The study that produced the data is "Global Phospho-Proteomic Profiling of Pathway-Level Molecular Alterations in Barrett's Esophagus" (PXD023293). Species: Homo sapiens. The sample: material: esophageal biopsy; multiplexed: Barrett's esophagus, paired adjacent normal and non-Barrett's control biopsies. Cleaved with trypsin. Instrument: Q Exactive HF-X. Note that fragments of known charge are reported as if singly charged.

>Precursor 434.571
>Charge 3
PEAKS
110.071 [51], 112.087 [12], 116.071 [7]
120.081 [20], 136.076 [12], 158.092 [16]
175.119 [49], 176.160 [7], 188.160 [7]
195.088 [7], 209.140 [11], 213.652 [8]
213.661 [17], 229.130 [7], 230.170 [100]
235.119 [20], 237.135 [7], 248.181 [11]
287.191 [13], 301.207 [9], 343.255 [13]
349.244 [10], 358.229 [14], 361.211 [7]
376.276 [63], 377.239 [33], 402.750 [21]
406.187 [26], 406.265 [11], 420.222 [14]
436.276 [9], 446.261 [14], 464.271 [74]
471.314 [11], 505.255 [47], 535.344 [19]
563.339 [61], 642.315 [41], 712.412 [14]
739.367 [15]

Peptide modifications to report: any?
Yes. Modification entry: a TMT 6/10/11-plex tag on the N-terminus and carbamidomethylation on C7.

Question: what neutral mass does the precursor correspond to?
1300.691 Da, i.e. (m/z − 1.00728) × 3.

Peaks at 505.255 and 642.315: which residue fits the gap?
Gap of 137.060 observed, consistent with residue mass 137.059 for histidine (H).

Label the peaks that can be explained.
mz,ion
175.119,y1
406.187,y3
505.255,y4
642.315,y5
739.367,y6
377.239,b1
464.271,b2
563.339,b3
158.092,y1-NH3
229.130,y2-NH3
446.261,b2-H2O
349.244,a1
436.276,a2
535.344,a3
209.140,int(HV-CO)
235.119,int(PH)
237.135,int(HV)
110.071,immonium H
112.087,immonium R-NH3
120.081,immonium F
230.170,whole tag

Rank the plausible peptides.
[+229.1629]-FSVPHVC[+57.0215]AR
Chance of being right: 0.99